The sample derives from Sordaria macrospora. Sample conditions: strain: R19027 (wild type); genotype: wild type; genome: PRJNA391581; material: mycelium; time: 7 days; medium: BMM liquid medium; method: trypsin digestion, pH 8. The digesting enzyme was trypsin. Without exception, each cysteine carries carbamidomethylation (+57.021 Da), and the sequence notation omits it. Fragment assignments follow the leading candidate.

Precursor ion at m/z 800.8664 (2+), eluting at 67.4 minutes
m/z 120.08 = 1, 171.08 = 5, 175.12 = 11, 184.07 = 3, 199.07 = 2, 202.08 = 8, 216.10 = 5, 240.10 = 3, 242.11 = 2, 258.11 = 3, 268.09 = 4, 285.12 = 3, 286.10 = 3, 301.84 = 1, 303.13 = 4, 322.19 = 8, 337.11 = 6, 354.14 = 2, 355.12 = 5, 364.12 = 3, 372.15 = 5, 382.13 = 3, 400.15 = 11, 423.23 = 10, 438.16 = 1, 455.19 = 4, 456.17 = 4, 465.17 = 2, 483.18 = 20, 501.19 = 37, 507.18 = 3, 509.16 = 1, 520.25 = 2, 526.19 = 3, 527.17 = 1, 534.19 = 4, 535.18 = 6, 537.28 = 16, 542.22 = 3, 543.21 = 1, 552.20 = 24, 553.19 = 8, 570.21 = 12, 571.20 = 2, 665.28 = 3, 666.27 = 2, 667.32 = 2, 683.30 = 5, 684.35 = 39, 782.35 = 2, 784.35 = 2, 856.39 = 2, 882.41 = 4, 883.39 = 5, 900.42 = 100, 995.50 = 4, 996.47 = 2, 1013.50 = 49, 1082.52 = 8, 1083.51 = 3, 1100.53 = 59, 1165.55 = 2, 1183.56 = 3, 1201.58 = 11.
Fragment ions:
* 175.12 = y1
* 322.19 = y2
* 423.23 = y3
* 537.28 = y4
* 684.35 = y5
* 900.42 = y7
* 1013.50 = y8
* 1100.53 = y9
* 1201.58 = y10
* 199.07 = b2
* 286.10 = b3
* 400.15 = b4
* 501.19 = b5
* 520.25 = y4-NH3
* 667.32 = y5-NH3
* 782.35 = y6-NH3
* 882.41 = y7-H2O
* 883.39 = y7-NH3
* 995.50 = y8-H2O
* 996.47 = y8-NH3
* 1082.52 = y9-H2O
* 1083.51 = y9-NH3
* 268.09 = b3-H2O
* 382.13 = b4-H2O
* 483.18 = b5-H2O
* 570.21 = b6-H2O
* 571.20 = b6-NH3
* 683.30 = b7-H2O
* 784.35 = b8-H2O
* 171.08 = a2
* 258.11 = a3
* 372.15 = a4
* 184.07 = SN-H2O internal
* 202.08 = SN internal
* 216.10 = NT internal
* 285.12 = SNT-H2O internal
* 303.13 = SNT internal
* 120.08 = immonium F
First choice: [Gln->pyro-Glu]-QSSNTSLTDFNTFR
Estimated confidence: 0.99
Modified residues: cyclisation to pyroglutamate on the N-terminus; Formula: C68H101N19O26; Calculated mass: 1599.7165 Da; Matched intensity: 83%; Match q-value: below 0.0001; Source protein: non-specific serine/threonine protein kinase (SMACR_02921, A0A8S8ZXD3); Organism: Sordaria macrospora; Neutral mass: 1599.718 Da